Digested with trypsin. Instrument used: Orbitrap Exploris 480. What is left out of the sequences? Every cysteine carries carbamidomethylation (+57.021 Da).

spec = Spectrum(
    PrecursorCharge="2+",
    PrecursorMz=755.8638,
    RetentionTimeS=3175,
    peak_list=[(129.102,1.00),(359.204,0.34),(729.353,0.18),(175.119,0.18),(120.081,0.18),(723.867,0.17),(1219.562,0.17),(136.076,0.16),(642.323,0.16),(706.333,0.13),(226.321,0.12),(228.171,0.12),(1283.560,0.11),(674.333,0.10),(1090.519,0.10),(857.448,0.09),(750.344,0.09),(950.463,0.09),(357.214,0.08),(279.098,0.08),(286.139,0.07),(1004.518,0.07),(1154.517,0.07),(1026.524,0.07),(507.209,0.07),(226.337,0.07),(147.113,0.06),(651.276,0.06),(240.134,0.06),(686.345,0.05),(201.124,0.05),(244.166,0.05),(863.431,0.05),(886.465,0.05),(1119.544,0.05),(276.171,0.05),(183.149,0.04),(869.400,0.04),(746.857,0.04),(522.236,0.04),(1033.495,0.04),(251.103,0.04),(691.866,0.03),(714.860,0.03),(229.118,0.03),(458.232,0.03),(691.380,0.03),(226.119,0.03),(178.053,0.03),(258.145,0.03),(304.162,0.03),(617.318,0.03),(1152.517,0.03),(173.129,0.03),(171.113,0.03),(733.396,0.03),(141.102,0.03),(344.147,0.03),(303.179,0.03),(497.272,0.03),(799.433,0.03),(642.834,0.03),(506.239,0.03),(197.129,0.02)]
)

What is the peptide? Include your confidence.
1) VKEGM(+15.99)SIVEAM(+15.99)ER (prob. 99%)

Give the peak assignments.
175.119 y1; 228.171 b2; 304.162 y2; 357.214 b3; 497.272 b5-CH4SO; 522.236 y4; 651.276 y5; 674.333 y12-CH4SO++; 686.345 y6-CH4SO; 706.333 y12++; 723.867 p-CH4SO++; 746.857 p-H2O++; 750.344 y6; 799.433 y7-CH4SO; 863.431 y7; 886.465 y8-CH4SO; 950.463 y8; 1033.495 y9-CH4SO; 1090.519 y10-CH4SO; 1154.517 y10; 1219.562 y11-CH4SO; 1283.560 y11

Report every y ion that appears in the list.
y1, y2, y4, y5, y6, y7, y8, y10, y11 and y12.

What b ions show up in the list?
b2 and b3.

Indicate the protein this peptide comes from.
Peptidyl-prolyl cis-trans isomerase A (Ppia, P10111), residues 132 to 144 (shared; other genes: 1).